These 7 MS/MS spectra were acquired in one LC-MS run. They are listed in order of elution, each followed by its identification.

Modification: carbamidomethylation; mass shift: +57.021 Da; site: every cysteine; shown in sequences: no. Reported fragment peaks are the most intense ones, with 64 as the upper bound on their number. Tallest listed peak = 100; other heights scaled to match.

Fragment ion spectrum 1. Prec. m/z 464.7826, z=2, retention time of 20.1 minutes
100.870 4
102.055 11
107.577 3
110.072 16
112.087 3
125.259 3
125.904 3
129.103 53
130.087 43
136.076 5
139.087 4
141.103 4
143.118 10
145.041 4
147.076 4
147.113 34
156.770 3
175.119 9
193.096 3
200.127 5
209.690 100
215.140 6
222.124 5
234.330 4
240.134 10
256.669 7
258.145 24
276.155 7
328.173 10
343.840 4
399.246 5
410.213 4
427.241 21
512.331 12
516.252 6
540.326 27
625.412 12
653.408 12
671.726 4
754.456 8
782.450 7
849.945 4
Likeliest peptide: GRNVILEK
Certainty: 99%
Elemental formula: C40H73N13O12 | Share of listed intensity explained: 56%
Interpreted peaks: [(102.055, "imm(E)"), (112.087, "imm(R-NH3)"), (129.103, "y1-H2O"), (130.087, "y1-NH3"), (147.113, "y1"), (258.145, "y2-H2O"), (276.155, "y2"), (328.173, "b3"), (399.246, "a4"), (410.213, "b4-NH3"), (427.241, "b4"), (512.331, "a5"), (540.326, "b5"), (625.412, "a6"), (653.408, "b6"), (754.456, "a7"), (782.450, "b7")]

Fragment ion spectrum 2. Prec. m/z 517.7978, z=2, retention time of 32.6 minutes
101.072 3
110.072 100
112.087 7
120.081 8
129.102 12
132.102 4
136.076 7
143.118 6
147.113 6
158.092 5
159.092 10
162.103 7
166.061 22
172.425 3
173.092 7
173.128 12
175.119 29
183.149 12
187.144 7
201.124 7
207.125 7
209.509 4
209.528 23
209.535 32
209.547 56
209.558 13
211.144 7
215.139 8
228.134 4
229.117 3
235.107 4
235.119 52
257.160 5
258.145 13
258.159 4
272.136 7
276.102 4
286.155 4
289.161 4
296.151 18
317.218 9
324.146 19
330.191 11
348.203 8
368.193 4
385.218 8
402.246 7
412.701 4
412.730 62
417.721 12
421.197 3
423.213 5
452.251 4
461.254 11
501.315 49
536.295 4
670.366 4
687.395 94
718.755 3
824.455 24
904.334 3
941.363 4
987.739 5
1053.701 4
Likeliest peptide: IPHWVLNR
Certainty: 99%
Elemental formula: C49H75N15O10 | Share of listed intensity explained: 64%
Interpreted peaks: [(110.072, "imm(H)"), (112.087, "imm(R-NH3)"), (158.092, "y1-NH3"), (159.092, "imm(W)"), (175.119, "y1"), (183.149, "a2"), (207.125, "int(PH-CO)"), (211.144, "b2"), (228.134, "int(LN)"), (235.119, "int(PH)"), (258.159, "int(WV-CO)"), (272.136, "y2-NH3"), (286.155, "int(WV)"), (289.161, "y2"), (296.151, "int(HW-CO)"), (324.146, "int(HW)"), (330.191, "b3-H2O"), (348.203, "b3"), (385.218, "y3-NH3"), (402.246, "y3"), (412.730, "y6^2"), (421.197, "int(PHW)"), (423.213, "int(HWV)"), (461.254, "y7^2"), (501.315, "y4"), (536.295, "int(HWVL)"), (670.366, "y5-NH3"), (687.395, "y5"), (824.455, "y6")]

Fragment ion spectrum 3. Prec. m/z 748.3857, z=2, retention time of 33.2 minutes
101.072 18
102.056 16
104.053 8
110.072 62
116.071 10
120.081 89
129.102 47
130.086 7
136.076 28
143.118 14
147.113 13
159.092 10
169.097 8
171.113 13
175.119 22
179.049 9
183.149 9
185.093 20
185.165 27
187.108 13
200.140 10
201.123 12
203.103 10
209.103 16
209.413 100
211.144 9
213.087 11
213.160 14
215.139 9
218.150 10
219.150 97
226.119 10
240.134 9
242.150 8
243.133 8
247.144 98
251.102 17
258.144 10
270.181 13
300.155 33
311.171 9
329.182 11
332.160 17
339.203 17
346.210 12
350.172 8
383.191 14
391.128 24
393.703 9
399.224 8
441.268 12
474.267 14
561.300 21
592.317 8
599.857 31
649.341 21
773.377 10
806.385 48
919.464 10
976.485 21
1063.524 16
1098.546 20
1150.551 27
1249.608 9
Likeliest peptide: VFVSSGLGGMSGAQAK
Certainty: 99%
Elemental formula: C64H106N18O21S | Share of listed intensity explained: 46%
Interpreted peaks: [(101.072, "imm(Q)"), (104.053, "imm(M)"), (120.081, "imm(F)"), (129.102, "y1-H2O"), (130.086, "y1-NH3"), (147.113, "y1"), (200.140, "y2-H2O"), (201.123, "y2-NH3"), (218.150, "y2"), (219.150, "a2"), (240.134, "int(SGL-H2O)"), (247.144, "b2"), (258.144, "int(SGL)"), (329.182, "y3-NH3"), (346.210, "b3"), (474.267, "y5"), (561.300, "y6"), (806.385, "y9"), (919.464, "y10"), (976.485, "y11"), (1063.524, "y12"), (1150.551, "b13"), (1249.608, "y14")]

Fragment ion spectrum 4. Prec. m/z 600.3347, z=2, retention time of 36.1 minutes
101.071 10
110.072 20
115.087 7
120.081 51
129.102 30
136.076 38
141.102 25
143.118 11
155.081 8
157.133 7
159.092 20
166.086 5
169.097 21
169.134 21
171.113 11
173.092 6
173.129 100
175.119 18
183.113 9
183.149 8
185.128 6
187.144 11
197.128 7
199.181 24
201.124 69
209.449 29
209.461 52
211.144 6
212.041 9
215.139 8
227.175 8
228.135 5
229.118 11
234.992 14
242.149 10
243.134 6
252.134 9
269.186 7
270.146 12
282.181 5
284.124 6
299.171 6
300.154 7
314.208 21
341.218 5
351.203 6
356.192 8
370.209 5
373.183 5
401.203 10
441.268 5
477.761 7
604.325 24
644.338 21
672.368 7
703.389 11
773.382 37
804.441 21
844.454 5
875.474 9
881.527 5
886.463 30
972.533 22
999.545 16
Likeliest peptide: GAVPATVGMLAGR
Certainty: 90%
Elemental formula: C51H90N16O15S | Share of listed intensity explained: 12%
Interpreted peaks: [(101.071, "a2"), (175.119, "y1"), (228.135, "b3"), (477.761, "y10-H2O^2"), (604.325, "y6"), (703.389, "y7"), (804.441, "y8"), (875.474, "y9"), (972.533, "y10")]

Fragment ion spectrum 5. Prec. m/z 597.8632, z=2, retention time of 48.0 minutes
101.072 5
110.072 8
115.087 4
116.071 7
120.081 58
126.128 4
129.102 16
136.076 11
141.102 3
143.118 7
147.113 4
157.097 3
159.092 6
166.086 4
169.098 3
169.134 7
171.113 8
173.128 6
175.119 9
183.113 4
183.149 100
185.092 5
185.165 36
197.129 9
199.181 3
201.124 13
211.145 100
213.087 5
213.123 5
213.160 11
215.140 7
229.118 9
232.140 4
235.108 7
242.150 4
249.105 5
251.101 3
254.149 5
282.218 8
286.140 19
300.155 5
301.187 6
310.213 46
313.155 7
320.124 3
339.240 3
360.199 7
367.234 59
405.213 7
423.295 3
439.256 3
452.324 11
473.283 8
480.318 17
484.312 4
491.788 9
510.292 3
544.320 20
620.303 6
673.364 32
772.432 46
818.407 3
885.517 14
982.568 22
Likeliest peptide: LVPLVEALQGR
Certainty: 99%
Elemental formula: C54H95N15O15 | Share of listed intensity explained: 33%
Interpreted peaks: [(101.072, "imm(Q)"), (175.119, "y1"), (185.165, "a2"), (213.160, "b2"), (232.140, "y2"), (282.218, "a3"), (300.155, "int(VEA)"), (310.213, "b3"), (360.199, "y3"), (423.295, "b4"), (439.256, "int(PLVE)"), (473.283, "y4"), (491.788, "y9^2"), (510.292, "int(PLVEA)"), (544.320, "y5"), (673.364, "y6"), (772.432, "y7"), (885.517, "y8"), (982.568, "y9")]

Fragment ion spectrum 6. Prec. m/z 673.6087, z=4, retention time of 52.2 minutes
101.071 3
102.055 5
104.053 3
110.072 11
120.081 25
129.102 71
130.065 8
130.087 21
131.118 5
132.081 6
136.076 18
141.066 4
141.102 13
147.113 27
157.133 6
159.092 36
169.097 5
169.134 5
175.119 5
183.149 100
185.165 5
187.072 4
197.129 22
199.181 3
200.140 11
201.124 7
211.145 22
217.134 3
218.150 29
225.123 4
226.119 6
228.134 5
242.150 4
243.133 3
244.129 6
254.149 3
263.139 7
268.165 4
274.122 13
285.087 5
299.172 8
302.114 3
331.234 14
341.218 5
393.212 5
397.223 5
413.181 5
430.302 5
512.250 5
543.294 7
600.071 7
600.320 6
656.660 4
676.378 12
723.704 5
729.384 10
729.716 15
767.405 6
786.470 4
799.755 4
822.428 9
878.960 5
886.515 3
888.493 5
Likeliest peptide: (pyro)-QLAPIWDKLGEEYKNHENIVIAK
Certainty: 90%
Elemental formula: C124H191N31O36 | Share of listed intensity explained: 48%
Interpreted peaks: [(101.071, "imm(Q)"), (102.055, "imm(E)"), (110.072, "imm(H)"), (129.102, "y1-H2O"), (130.087, "y1-NH3"), (136.076, "imm(Y)"), (147.113, "y1"), (159.092, "imm(W)"), (197.129, "a2"), (200.140, "y2-H2O"), (201.124, "y2-NH3"), (218.150, "y2"), (225.123, "b2"), (268.165, "a3"), (331.234, "y3"), (393.212, "b4"), (397.223, "int(PIW)"), (430.302, "y4"), (512.250, "int(PIWD)"), (543.294, "int(IWDK)"), (729.384, "y12^2"), (786.470, "y7"), (822.428, "y14^2"), (878.960, "y15^2")]

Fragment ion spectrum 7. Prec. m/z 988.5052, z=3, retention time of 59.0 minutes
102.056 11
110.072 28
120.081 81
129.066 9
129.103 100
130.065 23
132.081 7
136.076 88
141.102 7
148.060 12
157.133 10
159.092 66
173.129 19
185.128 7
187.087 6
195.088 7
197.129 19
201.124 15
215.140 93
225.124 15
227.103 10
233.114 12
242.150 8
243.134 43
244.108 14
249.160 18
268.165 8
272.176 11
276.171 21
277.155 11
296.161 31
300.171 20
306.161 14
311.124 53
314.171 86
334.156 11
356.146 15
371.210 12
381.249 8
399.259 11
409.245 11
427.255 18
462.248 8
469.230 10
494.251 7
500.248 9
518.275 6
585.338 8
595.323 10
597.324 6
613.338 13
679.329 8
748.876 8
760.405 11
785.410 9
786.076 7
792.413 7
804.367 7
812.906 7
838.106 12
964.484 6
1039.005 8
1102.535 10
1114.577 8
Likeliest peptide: EIALWFKPEELVDYKLANHGWIYE
Certainty: 90%
Elemental formula: C143H203N31O38 | Share of listed intensity explained: 73%
Interpreted peaks: [(102.056, "a1"), (110.072, "imm(H)"), (120.081, "imm(F)"), (136.076, "imm(Y)"), (148.060, "y1"), (157.133, "int(IA-CO)"), (159.092, "imm(W)"), (185.128, "int(IA)"), (195.088, "int(HG)"), (215.140, "a2"), (225.124, "b2-H2O"), (227.103, "int(PE)"), (243.134, "b2"), (244.108, "int(GW)"), (249.160, "int(IY-CO)"), (272.176, "int(LW-CO)"), (276.171, "int(FK)"), (277.155, "int(IY)"), (296.161, "b3-H2O"), (300.171, "int(LW)"), (306.161, "int(WF-CO)"), (311.124, "y2"), (314.171, "b3"), (334.156, "int(WF)"), (356.146, "int(PEE)"), (371.210, "int(ALW)"), (399.259, "a4"), (409.245, "b4-H2O"), (427.255, "b4"), (462.248, "int(WFK)"), (469.230, "int(PEEL)"), (494.251, "int(HGWI)"), (518.275, "int(ALWF)"), (585.338, "a5"), (595.323, "b5-H2O"), (613.338, "b5"), (760.405, "b6"), (804.367, "y6"), (1102.535, "y9")]

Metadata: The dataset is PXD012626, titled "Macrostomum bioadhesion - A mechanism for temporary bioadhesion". Biological source: Macrostomum lignano. Recorded for this sample: strain: DV1. Proteolysis was carried out with trypsin. Instrument: Q Exactive, HCD.